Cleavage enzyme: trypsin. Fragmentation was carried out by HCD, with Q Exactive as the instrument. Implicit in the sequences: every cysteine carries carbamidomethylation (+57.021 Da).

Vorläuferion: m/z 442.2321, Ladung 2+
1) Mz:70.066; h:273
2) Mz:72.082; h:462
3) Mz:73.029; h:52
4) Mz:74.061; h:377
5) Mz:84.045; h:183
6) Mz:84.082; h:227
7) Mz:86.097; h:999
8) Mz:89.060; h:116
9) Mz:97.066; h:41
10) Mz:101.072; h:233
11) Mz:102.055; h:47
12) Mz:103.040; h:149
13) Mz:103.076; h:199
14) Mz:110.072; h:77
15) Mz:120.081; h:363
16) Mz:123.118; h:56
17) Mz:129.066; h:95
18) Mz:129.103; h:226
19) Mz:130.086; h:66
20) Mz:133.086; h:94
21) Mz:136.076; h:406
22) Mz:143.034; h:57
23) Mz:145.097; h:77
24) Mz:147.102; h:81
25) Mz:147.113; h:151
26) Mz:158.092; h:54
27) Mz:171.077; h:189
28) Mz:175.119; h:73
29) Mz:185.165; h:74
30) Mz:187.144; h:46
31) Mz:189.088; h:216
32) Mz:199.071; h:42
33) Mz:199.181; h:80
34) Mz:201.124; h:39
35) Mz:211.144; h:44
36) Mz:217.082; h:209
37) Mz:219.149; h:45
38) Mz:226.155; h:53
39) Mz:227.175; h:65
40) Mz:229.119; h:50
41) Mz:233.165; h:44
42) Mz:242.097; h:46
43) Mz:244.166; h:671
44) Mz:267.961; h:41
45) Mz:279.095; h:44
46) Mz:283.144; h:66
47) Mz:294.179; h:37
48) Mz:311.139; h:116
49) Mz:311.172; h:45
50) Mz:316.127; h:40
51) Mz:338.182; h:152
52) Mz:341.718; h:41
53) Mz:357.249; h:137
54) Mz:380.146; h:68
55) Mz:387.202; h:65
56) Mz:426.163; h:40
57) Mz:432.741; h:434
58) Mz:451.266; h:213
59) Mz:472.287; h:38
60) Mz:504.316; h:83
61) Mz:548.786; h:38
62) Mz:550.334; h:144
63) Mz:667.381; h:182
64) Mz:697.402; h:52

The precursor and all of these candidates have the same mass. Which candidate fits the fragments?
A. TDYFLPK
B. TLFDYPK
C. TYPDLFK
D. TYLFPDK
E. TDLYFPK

A, sequence TDYFLPK. Matched ions (b and y): 7 for A, 2 for B, 2 for C, 1 for D and 4 for E.

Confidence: 99%
Fragment matches: 70.07 (Imm-P); 74.06 (a1); 84.08 (Imm-K-NH3); 86.10 (Imm-L/I); 120.08 (Imm-F); 129.10 (y1-H2O); 130.09 (y1-NH3); 136.08 (Imm-Y); 147.11 (y1); 189.09 (a2); 199.07 (b2-H2O); 211.14 (internal LP); 217.08 (b2); 226.16 (y2-H2O); 244.17 (y2); 279.10 (internal DY); 283.14 (internal YF-CO); 311.14 (internal YF); 357.25 (y3); 380.15 (b3); 426.16 (internal DYF); 504.32 (y4); 667.38 (y5)